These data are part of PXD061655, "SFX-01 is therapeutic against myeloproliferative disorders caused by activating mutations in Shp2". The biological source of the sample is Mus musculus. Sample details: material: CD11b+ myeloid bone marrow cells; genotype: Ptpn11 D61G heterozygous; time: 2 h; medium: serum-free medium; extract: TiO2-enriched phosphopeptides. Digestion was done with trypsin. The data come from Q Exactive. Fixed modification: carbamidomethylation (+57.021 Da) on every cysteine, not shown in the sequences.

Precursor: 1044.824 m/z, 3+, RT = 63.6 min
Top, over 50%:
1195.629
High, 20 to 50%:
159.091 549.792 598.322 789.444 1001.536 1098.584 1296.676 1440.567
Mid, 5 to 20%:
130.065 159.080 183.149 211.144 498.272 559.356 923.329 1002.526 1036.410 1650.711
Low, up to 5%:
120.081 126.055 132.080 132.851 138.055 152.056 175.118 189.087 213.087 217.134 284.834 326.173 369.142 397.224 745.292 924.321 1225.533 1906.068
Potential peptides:
- DRDFCNDLSTTDPLWTPPPDTELGTLR: 90%
PTMs: only the fixed ones | Matched intensity: 80% | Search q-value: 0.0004 | Source protein: CD177 antigen (Cd177, Q8R2S8) | Protein positions: 295-321 | Residues whose order the peaks leave open: D1-D7, S9-D12, P13-L14, P18-D20, T21-E22, L23-L26
Fragment assignments: 175.118: y1; 559.356: y5; 789.444: y7; 1098.584: y10; 549.792: y10^2+; 1195.629: y11; 598.322: y11^2+; 1296.676: y12; 923.329: b7; 1036.410: b8; 1440.567: b12; 1650.711: b14; 183.149: PL-CO internal; 189.087: ST internal; 211.144: PL internal; 213.087: DP internal; 326.173: DPL internal; 397.224: PLW internal; 498.272: PLWT internal; 120.081: imm(F); 159.091: imm(W)